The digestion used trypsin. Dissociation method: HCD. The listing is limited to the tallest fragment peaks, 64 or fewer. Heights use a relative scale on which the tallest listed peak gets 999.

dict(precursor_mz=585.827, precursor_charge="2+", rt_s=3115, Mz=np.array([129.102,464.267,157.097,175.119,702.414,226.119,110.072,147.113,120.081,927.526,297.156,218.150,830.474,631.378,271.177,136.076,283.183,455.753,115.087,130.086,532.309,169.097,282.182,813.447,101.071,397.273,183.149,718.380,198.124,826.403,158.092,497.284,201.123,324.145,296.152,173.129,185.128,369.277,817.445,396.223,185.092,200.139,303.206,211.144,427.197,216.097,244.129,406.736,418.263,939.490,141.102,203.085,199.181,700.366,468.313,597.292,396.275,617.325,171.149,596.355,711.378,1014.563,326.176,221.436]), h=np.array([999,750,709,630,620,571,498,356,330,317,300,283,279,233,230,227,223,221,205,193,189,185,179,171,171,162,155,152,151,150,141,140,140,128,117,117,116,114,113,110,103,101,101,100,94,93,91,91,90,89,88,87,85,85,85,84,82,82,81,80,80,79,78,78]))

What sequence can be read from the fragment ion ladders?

Given a precursor m/z of 585.827 and a charge of 2+, the neutral mass equals 1169.639 Da.

Stepping through the y ions from the C-terminus, beginning from water plus a proton (19.018):
y1 147.113: +128.095 = K
y2 218.150: +71.037 = A
y4 418.263: +200.113 = a mass that would fit L/I + S, or T + V
y5 532.309: +114.046 = N
y6 631.378: +99.069 = V
y7 702.414: +71.036 = A
y8 830.474: +128.060 = Q
y9 927.526: +97.052 = P
y10 1014.563: +87.037 = S
Between the last y ion and the whole peptide (MH+): 156.08 = a mass that would fit R, or G + V

b series (read from the N-terminus; start 1.007, a proton):
b? 157.097: +156.090 = a mass that would fit R, or G + V
b? 244.129: +87.032 = S

That gives {156.090}SPQAVN{200.113}AK; these steps do not settle the rest.

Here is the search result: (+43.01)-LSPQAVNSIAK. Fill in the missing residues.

156.090 Da is (+43.01)-L, whose residues add up to 156.090.
200.113 Da is SI, whose residues add up to 200.116.
Its calculated mass is 1169.640 Da, and the precursor gives 1169.639.

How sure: 99%
Marked peaks: y1 at 147.113 | y2 at 218.150 | y4 at 418.263 | y5 at 532.309 | y6 at 631.378 | y7 at 702.414 | y8 at 830.474 | y9 at 927.526 | y9^2 at 464.267 | y10 at 1014.563 | b1 at 157.097 | b2 at 244.129 | y1-17 at 130.086 | y2-18 at 200.139 | y2-17 at 201.123 | y8-17 at 813.447 | y8-18^2 at 406.736 | y9-17^2 at 455.753 | b2-18 at 226.119 | a1 at 129.102 | int SP at 185.092 | int IA at 185.128 | int PQA at 297.156 | int PQAV at 396.223 | Q immonium at 101.071